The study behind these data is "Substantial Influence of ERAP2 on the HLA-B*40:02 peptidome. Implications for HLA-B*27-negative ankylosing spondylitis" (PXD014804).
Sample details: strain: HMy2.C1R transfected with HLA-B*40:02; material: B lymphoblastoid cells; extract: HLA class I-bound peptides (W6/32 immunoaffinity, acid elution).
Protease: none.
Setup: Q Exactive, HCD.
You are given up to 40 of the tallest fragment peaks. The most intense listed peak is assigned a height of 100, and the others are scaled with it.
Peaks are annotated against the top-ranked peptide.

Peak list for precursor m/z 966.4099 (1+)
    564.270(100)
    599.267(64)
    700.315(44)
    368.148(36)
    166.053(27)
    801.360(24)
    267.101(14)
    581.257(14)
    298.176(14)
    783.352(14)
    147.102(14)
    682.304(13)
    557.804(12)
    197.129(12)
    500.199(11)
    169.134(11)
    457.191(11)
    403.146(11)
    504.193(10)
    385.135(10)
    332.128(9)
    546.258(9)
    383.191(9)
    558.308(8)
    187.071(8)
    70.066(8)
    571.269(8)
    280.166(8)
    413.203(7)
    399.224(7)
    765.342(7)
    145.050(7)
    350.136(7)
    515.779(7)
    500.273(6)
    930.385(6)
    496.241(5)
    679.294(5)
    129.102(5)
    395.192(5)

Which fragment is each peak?
m/z 166.053: y1
m/z 267.101: y2
m/z 368.148: y3
m/z 564.270: y5
m/z 679.294: y6
m/z 187.071: b2
m/z 403.146: b4
m/z 500.199: b5
m/z 599.267: b6
m/z 700.315: b7
m/z 801.360: b8
m/z 350.136: y3-H2O
m/z 500.273: y5-CH4SO
m/z 546.258: y5-H2O
m/z 385.135: b4-H2O
m/z 581.257: b6-H2O
m/z 682.304: b7-H2O
m/z 783.352: b8-H2O
m/z 571.269: a6
m/z 169.134: internal PV-CO
m/z 197.129: internal PV
m/z 280.166: internal PVT-H2O
m/z 298.176: internal PVT
m/z 399.224: internal PVTT
m/z 413.203: internal TDPV
m/z 70.066: immonium P

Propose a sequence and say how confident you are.
GETDPVTTM(+15.99), almost certain, 99%

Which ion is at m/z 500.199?
m/z 500.199 = b5; the first 5 residues (GETDP), charge 1+.

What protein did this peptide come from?
Hydroxyacylglutathione hydrolase, mitochondrial (HAGH, Q16775), residues 285 to 293.

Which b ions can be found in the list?
b2, b4, b5, b6, b7 and b8.

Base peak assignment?
The ion y5 accounts for m/z 564.270: the last 5 residues (PVTTM), charge 1+.